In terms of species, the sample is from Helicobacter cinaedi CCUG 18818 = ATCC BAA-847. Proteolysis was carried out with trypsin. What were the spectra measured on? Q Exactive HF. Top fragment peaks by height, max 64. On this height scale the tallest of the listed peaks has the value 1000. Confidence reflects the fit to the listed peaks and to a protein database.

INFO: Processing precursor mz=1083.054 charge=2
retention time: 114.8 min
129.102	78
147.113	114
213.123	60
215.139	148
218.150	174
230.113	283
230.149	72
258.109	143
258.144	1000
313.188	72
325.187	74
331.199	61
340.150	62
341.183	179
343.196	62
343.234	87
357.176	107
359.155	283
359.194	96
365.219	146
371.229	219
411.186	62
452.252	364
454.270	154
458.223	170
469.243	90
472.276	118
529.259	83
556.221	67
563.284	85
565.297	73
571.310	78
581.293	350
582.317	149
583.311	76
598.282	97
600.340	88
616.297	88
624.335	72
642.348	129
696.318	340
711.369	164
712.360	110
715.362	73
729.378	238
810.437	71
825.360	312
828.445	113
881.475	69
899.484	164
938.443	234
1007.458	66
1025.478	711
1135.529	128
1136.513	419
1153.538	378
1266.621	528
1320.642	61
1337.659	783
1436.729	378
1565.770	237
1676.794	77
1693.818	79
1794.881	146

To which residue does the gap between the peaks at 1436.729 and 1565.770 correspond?
The distance between the peaks is 129.041, which fits the residue mass of glutamate (E), 129.043.

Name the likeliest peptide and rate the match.
  SGIITQEVALQSLEDESFAK (very strong)

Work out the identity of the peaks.
mz,ion
129.102,y1-H2O
147.113,y1
215.139,internal IT
218.150,y2
230.113,internal TQ
230.149,a3
258.109,internal QE
258.144,b3
313.188,internal ALQ
325.187,internal ITQ-H2O
343.196,internal ITQ
343.234,a4
357.176,internal QEV
359.155,internal TQE
365.219,y3
371.229,b4
452.252,y4
454.270,b5-H2O
458.223,internal TQEV
472.276,b5
563.284,y5-H2O
581.293,y5
583.311,b6-NH3
600.340,b6
696.318,y6
711.369,b7-H2O
729.378,b7
810.437,b8-H2O
825.360,y7
828.445,b8
881.475,b9-H2O
899.484,b9
938.443,y8
1025.478,y9
1135.529,y10-H2O
1136.513,y10-NH3
1153.538,y10
1266.621,y11
1320.642,y12-NH3
1337.659,y12
1436.729,y13
1565.770,y14
1676.794,y15-NH3
1693.818,y15
1794.881,y16

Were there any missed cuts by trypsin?
No.

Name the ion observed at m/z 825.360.
m/z 825.360: y7, the last 7 residues (EDESFAK), charge 1+.

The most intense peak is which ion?
m/z 258.144 corresponds to b3, i.e. the first 3 residues (SGI), charge 1+.

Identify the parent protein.
Uncharacterized protein (HCBAA847_2358, A0AAI8MPW0), residues 165 to 184.